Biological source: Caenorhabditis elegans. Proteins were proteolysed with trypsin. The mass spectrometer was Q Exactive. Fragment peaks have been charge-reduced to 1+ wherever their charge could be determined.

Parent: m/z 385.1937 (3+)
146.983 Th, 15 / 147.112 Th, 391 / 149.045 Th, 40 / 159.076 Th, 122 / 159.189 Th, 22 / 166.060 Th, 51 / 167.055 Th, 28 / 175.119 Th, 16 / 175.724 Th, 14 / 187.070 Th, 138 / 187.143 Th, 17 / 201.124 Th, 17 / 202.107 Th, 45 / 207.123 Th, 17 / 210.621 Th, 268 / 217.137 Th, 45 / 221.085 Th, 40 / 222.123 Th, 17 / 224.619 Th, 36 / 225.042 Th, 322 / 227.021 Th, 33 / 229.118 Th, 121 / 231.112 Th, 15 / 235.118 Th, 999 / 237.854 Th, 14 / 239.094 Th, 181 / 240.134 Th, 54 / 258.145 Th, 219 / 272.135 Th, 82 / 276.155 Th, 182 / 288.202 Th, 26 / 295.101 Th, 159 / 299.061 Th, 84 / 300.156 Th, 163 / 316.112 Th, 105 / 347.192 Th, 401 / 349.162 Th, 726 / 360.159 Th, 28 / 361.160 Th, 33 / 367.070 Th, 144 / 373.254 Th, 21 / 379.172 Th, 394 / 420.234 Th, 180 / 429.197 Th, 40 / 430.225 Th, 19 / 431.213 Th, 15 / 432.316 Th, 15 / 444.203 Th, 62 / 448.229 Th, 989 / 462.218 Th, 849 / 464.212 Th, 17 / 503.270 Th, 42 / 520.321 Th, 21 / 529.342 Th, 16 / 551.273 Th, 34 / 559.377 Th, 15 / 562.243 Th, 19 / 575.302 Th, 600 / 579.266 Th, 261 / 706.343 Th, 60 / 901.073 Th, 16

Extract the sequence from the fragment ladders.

Converting the precursor at m/z 385.1937 (3+) to neutral mass gives 1152.559 Da.

The y-ion series, read from the C-terminus, with a start of 19.018 (water plus a proton):
y1 147.112: +128.094 = K
y2 276.155: +129.043 = E
y3 347.192: +71.037 = A
y4 462.218: +115.026 = D
y5 575.302: +113.084 = L/I
y6 706.343: +131.041 = M
Whole peptide (MH+) minus the last y ion: 447.22 = an unread stretch

b-ion series, N-terminus onward, starting at 1.007 (a proton):
b2 235.118: +234.111 = maybe A + Y, or F + S, or H + P; order not shown
b3 349.162: +114.044 = N
b4 448.229: +99.067 = V
b5 579.266: +131.037 = M

So far the sequence reads (234.111 Da)NVMLDAEK, with masses in place of the unread parts. Mass does not tell L from I, so L stands for either.

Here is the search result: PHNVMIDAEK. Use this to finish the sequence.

PH accounts for the 234.111 gap (calc. 234.112).
The whole peptide comes to 1152.560 Da, against 1152.559 measured.

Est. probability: 0.99
Assigned peaks:
* 235.118 = b_2
* 448.229 = b_4
* 462.218 = y_4
* 349.162 = b_3
* 575.302 = y_5
* 347.192 = y_3
* 147.112 = y_1
* 579.266 = b_5
* 258.145 = y_2-18
* 276.155 = y_2
* 420.234 = a_4
* 300.156 = IDA internal
* 187.070 = DA internal
* 159.076 = DA-28 internal
* 229.118 = ID internal
* 316.112 = DAE internal
* 444.203 = y_4-18
* 706.343 = y_6
* 429.197 = IDAE internal
* 224.619 = b_4(2+)
* 551.273 = a_5
* 360.159 = MID internal
* 562.243 = b_5-17
* 201.124 = ID-28 internal
* 207.123 = a_2